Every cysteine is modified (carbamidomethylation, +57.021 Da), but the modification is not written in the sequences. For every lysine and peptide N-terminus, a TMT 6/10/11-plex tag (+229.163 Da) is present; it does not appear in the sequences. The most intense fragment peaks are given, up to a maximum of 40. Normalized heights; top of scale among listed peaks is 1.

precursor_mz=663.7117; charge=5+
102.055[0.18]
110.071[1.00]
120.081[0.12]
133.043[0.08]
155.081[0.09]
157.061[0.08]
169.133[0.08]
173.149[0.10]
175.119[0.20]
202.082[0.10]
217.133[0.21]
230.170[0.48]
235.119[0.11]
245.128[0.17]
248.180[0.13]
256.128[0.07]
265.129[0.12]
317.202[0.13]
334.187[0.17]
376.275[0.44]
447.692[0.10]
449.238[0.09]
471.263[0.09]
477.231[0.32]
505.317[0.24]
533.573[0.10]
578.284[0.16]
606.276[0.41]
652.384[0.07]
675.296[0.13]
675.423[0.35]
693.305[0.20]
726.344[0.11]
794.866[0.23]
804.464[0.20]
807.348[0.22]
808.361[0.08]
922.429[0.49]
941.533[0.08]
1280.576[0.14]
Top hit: SCESNSPFPVHPGTPECCTHEGLEK (near certain, 99%)
Molecular formula: C134[13C]8H218N36[15N]2O47S3
Calculated monoisotopic mass: 3313.5208 Da
Matched intensity: 84%
Bond coverage: 13 of 24
Stretches of unproven order: S6-F8, P9-H11, P12-T14, P15-T19, G22-L23
Ions assigned:
102.055  imm E
110.071  imm H
120.081  imm F
133.043  imm C(cam)
155.081  internal-PG
202.082  internal-SN
217.133  internal-PF-CO
230.170  tag ion
235.119  internal-HP
245.128  internal-PF
256.128  internal-PGT
317.202  b1+
334.187  internal-PVH
376.275  y1+
449.238  a2+
471.263  y6++
477.231  b2+
505.317  y2+
578.284  a3+
606.276  b3+
675.296  b4-H2O+
675.423  y4+
693.305  b4+
726.344  y17+++
794.866  y11++
804.464  y5+
807.348  b5+
922.429  y14++

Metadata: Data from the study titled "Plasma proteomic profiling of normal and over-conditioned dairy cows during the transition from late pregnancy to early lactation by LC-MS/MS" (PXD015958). The sample was prepared from Bos taurus. Experimental condition: strain: Holstein; material: blood plasma. Enzyme: trypsin. Tandem mass spectra were obtained on Q Exactive Plus.